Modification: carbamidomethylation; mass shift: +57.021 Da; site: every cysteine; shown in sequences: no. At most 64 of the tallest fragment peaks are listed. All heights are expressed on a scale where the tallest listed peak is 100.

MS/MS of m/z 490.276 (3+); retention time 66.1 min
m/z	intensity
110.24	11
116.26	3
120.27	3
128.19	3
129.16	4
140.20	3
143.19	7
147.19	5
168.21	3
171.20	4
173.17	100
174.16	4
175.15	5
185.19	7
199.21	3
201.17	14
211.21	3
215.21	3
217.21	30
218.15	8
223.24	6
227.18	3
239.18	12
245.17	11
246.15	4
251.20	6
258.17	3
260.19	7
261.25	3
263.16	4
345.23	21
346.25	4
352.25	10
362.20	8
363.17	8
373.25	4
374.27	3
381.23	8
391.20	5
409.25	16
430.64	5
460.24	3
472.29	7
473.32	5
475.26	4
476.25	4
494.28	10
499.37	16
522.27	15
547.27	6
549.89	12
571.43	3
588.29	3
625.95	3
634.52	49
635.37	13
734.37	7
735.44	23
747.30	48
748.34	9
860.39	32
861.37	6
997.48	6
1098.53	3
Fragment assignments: y1 +R 175.15 | y3 +LG 345.23 | y4 +D 460.24 | y5 +S 547.27 | y6 +S 634.52 | y7 +I 747.30 | y8 +I 860.39 | y9 +H 997.48 | y9^2+ 499.37 | y10 +T 1098.53 | y10^2+ 549.89 | b2 +SL 201.17 | b3 +G 258.17 | b5 +IT 472.29 | b7^2+ +HI 362.20 | y2-17 215.21 | b8-18^2+ 409.25 | a2 173.17 | H immonium 110.24 | y6 isotope 635.37 | y7 isotope 748.34 | y8 isotope 861.37
Rank 1: SLGITHIISSDLGR - 99%
Chemical formula: C63H109N19O21 | Calculated monoisotopic mass: 1467.8045 Da | Backbone bonds with an ion: 11 of 13 | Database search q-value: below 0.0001 | Neutral mass: 1467.806 Da | Order not fixed by the main ion series: S1-L2, L12-G13

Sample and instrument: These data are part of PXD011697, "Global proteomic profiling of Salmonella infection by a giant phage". Species: Salmonella phage SPN3US. Sample details: material: cells; medium: M9CA medium with glucose. Cleaved with trypsin. Source instrument: Orbitrap Fusion Lumos. Fragment tolerance: 0.5 m/z.